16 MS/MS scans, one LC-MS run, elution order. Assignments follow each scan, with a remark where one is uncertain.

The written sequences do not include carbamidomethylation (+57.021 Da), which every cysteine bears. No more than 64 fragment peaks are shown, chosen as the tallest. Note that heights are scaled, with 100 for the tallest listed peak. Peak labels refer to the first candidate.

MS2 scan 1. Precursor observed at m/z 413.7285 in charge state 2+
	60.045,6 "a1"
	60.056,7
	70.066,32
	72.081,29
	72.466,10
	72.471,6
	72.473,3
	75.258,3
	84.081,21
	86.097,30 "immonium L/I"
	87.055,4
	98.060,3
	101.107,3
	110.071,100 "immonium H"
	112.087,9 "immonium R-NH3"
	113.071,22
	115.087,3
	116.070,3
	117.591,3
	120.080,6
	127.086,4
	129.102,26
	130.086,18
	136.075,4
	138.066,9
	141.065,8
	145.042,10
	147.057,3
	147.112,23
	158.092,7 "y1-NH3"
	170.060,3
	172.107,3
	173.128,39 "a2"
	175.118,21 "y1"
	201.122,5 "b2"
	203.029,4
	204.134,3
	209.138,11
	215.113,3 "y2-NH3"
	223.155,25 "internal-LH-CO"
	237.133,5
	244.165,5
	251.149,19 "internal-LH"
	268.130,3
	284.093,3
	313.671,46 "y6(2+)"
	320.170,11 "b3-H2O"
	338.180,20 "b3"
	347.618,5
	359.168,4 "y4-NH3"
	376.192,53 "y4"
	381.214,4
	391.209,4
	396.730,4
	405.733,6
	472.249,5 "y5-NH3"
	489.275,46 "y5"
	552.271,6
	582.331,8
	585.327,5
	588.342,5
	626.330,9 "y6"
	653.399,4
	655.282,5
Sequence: SLHISGGR (tentative, 55%)

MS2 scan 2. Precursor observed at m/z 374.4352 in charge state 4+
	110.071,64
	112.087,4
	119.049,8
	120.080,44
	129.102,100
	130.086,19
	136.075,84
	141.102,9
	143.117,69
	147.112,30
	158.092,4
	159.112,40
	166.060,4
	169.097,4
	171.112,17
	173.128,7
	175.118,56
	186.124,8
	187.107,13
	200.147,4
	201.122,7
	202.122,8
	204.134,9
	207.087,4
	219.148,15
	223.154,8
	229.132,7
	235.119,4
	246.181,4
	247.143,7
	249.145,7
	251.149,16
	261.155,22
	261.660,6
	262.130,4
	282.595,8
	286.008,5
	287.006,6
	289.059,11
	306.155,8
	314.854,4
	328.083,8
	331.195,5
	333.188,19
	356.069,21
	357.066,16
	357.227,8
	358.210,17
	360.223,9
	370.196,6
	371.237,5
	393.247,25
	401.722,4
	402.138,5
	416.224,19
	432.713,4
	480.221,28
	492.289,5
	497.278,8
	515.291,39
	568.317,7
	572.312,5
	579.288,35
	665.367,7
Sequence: no peptide assigned

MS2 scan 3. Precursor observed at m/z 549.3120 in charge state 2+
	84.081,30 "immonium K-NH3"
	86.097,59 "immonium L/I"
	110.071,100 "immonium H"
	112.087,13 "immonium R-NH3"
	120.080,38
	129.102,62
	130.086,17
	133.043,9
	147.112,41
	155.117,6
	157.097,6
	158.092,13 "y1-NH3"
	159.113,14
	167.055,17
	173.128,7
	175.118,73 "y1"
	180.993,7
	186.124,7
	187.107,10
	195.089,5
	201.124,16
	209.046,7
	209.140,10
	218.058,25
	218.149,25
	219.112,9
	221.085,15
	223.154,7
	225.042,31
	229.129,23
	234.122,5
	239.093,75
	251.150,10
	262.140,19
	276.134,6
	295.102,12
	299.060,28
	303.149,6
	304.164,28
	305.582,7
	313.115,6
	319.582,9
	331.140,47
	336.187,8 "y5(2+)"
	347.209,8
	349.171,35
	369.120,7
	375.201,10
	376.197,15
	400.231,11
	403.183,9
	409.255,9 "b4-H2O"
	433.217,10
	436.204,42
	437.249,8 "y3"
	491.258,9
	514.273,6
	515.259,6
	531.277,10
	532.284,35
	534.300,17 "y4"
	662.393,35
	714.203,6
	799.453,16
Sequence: QKGIHPVYR (tentative, 45%)

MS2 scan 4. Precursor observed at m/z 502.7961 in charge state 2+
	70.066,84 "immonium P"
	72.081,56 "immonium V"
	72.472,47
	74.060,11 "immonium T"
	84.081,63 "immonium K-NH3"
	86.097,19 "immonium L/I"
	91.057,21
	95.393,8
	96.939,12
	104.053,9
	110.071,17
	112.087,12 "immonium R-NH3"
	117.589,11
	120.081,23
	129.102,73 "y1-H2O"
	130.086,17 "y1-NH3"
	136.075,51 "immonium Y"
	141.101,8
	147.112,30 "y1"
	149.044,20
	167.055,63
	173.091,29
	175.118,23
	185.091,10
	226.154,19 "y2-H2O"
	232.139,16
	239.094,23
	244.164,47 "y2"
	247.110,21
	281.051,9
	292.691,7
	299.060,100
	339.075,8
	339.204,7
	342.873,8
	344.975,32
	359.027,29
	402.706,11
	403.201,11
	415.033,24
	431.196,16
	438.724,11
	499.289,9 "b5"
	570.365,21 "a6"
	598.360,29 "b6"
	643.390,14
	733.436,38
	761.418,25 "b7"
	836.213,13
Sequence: RTLAGVYPK (leaning, 70%)

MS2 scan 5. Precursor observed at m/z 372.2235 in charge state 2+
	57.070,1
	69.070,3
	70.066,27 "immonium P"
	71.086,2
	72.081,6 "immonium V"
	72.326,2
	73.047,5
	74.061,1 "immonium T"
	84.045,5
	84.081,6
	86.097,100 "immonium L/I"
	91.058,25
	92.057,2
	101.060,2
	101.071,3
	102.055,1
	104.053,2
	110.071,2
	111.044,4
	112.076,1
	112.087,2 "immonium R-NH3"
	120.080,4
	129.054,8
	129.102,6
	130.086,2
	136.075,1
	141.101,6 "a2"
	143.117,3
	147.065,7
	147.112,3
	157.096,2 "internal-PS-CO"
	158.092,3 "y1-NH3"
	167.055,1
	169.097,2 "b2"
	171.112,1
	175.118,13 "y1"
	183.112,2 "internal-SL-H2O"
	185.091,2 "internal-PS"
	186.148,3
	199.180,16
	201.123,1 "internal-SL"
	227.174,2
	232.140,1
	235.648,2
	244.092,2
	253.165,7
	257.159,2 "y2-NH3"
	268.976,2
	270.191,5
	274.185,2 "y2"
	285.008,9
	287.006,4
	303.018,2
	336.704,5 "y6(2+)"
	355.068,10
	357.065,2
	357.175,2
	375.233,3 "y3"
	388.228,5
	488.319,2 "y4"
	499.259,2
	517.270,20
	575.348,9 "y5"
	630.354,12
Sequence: APSLTVR (fairly confident, 95%)

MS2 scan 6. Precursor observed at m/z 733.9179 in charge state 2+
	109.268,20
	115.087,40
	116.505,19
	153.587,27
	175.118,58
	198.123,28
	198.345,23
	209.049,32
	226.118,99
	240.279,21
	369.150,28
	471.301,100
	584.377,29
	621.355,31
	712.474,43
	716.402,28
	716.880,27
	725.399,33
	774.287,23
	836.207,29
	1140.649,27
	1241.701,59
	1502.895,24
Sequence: none found

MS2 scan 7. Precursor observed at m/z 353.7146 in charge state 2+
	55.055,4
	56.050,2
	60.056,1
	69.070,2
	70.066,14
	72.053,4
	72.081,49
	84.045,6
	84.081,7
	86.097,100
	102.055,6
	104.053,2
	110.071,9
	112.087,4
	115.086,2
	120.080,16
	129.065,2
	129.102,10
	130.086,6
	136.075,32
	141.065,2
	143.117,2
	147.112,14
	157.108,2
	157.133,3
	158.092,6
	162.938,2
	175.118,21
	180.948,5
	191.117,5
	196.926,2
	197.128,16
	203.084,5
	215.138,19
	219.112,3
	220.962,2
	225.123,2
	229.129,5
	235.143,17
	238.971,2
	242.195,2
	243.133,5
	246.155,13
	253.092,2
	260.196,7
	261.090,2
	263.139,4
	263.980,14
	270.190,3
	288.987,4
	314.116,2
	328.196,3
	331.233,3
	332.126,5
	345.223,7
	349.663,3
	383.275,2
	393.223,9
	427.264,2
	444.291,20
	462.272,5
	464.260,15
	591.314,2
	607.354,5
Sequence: unassigned

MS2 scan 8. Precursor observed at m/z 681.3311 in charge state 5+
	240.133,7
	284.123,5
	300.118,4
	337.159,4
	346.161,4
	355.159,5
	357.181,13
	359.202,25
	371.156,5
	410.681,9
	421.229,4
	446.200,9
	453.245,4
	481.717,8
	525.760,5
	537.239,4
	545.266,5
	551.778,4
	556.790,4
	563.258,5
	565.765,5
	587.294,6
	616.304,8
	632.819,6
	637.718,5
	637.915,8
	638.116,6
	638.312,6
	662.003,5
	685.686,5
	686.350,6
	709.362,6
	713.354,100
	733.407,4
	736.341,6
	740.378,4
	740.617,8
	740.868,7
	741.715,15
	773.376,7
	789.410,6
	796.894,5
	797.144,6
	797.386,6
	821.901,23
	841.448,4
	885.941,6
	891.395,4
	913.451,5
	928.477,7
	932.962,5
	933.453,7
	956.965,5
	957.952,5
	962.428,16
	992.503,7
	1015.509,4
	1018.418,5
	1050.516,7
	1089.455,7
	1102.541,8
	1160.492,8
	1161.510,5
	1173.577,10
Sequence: not identified
Several fragments fit a peptide of similar m/z: ESPEGAAHQEAAPAAGGVKPSDAVASSSKPAADSPR, 5+, precursor 680.93. Ions: y3 (359.202), y5 (545.266), y6 (616.304), y7 (713.354), y8 (841.448)

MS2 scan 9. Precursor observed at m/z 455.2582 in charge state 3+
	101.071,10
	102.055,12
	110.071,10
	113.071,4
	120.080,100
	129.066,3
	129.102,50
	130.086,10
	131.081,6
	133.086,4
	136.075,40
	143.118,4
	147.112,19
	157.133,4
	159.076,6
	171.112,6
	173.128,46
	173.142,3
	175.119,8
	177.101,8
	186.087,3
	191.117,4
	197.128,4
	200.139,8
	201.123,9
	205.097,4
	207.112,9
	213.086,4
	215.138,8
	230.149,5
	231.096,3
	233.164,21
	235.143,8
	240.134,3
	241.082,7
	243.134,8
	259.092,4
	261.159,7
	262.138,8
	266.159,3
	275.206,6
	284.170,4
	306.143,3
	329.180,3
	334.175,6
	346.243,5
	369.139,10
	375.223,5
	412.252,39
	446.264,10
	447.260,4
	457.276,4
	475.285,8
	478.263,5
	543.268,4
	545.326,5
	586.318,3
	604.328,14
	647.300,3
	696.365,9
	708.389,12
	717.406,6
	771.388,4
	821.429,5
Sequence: no peptide assigned

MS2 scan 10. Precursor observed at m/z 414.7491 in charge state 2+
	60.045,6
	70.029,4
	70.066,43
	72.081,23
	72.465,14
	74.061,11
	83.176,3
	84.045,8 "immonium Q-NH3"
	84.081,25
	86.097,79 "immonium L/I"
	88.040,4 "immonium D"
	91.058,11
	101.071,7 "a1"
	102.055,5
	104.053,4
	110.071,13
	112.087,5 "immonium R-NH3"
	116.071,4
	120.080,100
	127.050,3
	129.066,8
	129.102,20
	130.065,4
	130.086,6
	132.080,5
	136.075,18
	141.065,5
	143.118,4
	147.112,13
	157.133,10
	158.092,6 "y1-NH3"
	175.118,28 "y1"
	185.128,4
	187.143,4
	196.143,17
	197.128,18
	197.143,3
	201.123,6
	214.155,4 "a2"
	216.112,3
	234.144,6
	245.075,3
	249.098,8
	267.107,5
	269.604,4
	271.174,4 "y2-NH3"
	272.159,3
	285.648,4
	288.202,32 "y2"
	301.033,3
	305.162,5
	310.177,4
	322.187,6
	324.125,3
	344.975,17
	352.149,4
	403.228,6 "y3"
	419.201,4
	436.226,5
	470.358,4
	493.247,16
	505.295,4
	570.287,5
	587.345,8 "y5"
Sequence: QIALDLR (tentative, 40%)

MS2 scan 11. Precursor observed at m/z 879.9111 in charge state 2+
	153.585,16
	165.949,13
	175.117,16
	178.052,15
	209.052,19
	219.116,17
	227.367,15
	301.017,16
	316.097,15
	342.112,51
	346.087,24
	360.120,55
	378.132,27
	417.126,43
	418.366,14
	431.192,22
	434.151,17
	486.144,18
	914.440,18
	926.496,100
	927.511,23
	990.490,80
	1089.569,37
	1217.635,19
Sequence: no reliable match

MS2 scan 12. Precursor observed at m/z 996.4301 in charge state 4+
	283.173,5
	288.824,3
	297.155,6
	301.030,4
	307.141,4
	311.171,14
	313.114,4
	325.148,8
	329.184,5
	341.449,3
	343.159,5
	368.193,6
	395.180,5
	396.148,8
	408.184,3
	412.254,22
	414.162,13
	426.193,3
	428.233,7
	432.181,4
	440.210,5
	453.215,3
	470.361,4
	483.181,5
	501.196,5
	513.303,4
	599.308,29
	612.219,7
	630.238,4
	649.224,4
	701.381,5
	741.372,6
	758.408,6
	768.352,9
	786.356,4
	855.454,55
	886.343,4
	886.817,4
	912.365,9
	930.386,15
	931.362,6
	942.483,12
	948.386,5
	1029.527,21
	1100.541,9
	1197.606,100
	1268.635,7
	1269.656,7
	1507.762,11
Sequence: no confident match

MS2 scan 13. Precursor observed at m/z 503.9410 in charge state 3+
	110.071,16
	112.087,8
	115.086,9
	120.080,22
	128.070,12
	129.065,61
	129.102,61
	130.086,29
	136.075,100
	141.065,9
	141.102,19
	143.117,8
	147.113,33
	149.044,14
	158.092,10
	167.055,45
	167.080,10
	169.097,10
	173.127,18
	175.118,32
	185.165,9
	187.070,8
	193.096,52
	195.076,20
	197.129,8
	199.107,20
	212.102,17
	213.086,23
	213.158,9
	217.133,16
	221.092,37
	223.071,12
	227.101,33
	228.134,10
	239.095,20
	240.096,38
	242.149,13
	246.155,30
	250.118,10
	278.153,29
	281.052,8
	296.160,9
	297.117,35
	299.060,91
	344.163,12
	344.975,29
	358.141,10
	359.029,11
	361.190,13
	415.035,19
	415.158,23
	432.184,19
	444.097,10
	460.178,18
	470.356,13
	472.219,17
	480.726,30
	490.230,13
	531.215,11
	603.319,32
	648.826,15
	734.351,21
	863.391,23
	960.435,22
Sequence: unidentified

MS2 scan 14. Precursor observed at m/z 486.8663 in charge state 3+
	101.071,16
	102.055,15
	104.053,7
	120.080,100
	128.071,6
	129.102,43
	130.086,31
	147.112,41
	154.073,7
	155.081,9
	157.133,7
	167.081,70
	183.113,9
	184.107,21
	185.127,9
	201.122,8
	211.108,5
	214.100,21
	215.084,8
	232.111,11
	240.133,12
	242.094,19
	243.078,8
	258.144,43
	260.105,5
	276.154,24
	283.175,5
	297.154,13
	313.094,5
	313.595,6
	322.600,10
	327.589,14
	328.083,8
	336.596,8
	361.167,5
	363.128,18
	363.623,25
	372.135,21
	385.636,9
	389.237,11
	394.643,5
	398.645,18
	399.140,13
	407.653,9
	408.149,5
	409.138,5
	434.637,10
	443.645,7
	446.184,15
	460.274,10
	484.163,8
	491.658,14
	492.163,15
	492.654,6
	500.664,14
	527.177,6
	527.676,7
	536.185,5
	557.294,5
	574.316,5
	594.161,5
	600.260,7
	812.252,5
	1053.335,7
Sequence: unassigned

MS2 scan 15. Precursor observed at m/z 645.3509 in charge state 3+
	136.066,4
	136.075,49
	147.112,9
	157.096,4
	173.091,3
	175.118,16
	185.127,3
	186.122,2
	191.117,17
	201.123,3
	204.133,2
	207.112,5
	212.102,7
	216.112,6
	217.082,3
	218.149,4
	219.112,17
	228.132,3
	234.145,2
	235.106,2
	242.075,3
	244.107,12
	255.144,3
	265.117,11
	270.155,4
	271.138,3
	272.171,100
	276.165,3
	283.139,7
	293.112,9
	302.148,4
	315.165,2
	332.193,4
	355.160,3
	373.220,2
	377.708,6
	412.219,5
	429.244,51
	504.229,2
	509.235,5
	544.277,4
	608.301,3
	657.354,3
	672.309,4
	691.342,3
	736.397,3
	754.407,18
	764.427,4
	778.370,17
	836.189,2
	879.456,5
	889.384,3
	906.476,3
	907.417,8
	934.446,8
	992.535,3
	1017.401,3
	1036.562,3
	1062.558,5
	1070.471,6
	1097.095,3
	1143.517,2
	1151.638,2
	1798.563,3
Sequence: unknown
Several fragments fit a peptide of similar m/z: FAYESFDPNAK, 2+, precursor 644.79. Ions: y1 (147.112), y2 (218.149), b2 (219.112), y3 (332.193), y4 (429.244), y6 (691.342), y7 (778.370), y8 (907.417)

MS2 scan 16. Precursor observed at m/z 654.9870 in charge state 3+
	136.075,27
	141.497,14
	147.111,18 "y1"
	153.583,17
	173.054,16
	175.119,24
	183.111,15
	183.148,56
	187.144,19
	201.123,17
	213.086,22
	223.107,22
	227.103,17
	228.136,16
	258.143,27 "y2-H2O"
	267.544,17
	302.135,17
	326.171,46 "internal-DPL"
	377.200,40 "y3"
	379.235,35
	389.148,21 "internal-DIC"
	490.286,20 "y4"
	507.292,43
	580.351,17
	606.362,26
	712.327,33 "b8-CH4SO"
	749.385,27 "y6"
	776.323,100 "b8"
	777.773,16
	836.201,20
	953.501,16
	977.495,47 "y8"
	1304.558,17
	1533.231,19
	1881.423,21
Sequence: KGM[+15.9949]VGDGDPLDICVLTEK (fairly confident, 90%)

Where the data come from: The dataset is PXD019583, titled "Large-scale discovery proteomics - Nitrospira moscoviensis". Organism(s): Nitrospira moscoviensis. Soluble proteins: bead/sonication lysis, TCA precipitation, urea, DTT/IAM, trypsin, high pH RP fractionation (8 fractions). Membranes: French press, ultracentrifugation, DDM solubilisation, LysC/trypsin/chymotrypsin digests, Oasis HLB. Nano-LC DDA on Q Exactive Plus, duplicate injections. Sample conditions: run type: fraction series; strain: M-1; genome: NZ_CP011801.1; material: cells; medium: NOB mineral salts medium with nitrite; setting: membrane bioreactor, steady state; extract: soluble protein fraction, high pH reversed-phase fractionated; fraction: high pH fraction 3. The protein sample was treated with trypsin for digestion.